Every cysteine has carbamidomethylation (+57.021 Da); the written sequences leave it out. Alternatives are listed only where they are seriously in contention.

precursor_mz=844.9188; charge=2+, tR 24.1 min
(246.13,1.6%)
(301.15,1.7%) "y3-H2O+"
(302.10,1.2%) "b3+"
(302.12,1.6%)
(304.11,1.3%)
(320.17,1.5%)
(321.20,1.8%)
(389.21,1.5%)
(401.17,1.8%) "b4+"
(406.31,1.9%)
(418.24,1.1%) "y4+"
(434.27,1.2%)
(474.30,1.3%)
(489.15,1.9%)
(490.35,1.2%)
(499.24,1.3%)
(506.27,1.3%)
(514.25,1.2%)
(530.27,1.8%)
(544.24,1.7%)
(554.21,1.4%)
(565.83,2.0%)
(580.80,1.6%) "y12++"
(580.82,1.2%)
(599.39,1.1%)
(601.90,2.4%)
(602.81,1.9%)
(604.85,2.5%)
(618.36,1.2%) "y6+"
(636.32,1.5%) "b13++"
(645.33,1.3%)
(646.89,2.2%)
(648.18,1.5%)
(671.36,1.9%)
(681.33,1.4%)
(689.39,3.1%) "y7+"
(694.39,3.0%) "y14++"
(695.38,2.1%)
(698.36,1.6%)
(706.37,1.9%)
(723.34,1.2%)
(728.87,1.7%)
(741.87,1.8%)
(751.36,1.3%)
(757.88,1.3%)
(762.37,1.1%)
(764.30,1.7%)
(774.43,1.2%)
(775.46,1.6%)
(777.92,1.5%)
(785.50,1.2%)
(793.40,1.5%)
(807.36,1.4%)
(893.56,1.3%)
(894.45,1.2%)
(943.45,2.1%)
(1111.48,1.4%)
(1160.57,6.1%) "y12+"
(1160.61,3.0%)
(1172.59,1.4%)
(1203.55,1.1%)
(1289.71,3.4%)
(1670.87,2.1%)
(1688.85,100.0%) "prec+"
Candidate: DADVKPSGETAISVDGK
Probability correct: 55%
Precursor neutral mass: 1687.823 Da

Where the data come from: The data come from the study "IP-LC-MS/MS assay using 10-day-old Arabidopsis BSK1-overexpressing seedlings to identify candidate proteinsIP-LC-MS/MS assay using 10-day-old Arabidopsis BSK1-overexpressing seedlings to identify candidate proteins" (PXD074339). Sample source (organism): Arabidopsis thaliana. Seedling proteins extracted in sucrose/Tris buffer, anti-GFP magnetic bead immunoprecipitation, DTT reduction, iodoacetamide alkylation, trypsin digestion; Easy-nLC 1200 coupled to timsTOF Pro LC-MS/MS. Proteins were cut into peptides with trypsin. The spectra come from timsTOF Pro, and fragmentation was by CID.